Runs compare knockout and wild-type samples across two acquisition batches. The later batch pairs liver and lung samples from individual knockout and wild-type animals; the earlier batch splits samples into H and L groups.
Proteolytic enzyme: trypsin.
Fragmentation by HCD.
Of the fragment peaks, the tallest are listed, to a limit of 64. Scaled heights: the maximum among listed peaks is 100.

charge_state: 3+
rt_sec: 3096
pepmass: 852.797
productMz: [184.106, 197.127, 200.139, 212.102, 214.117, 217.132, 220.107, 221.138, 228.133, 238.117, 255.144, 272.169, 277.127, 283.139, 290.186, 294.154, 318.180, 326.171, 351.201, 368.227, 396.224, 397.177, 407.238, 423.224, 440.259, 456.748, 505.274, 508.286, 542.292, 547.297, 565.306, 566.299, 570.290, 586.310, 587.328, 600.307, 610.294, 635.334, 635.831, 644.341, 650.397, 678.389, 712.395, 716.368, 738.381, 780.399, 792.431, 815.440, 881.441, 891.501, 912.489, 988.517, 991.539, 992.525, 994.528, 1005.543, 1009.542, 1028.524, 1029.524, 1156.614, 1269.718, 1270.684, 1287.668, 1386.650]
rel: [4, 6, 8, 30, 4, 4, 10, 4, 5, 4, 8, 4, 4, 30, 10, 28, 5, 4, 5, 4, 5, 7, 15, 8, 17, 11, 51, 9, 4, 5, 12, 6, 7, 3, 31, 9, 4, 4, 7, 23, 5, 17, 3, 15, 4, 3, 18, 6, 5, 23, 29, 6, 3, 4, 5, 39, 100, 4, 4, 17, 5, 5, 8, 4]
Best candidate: [Carbamidomethyl]-VHLTGINVNPNALFPPVEFPAPR
Match confidence: favoured
Competing matches: VH[Carbamidomethyl]LTGINVNPNALFPPVEFPAPR (outside chance)
Assigned peaks, assuming the first: y2 272.169 | y4 440.259 | y5 587.328 | y6 716.368 | y7 815.440 | y8 912.489 | y8²⁺ 456.748 | y9 1009.542 | y9²⁺ 505.274 | y10 1156.614 | b2 294.154 | b3 407.238 | b4 508.286 | b5 565.306 | b6 678.389 | b7 792.431 | b8 891.501 | b9 1005.543 | b12 1287.668 | b12²⁺ 644.341 | y2-NH3 255.144 | y9-H2O 991.539 | y10-NH3²⁺ 570.290 | b5-H2O 547.297 | b9-NH3 988.517 | b11-NH3²⁺ 600.307 | b12-H2O²⁺ 635.334 | b12-NH3²⁺ 635.831 | a6 650.397 | internal NP-CO 184.106 | internal PV 197.127 | internal IN-CO 200.139 | internal NP 212.102 | internal NV 214.117 | internal IN 228.133 | internal PNA 283.139 | internal PVE 326.171 | internal PNAL 396.224 | internal PPVE 423.224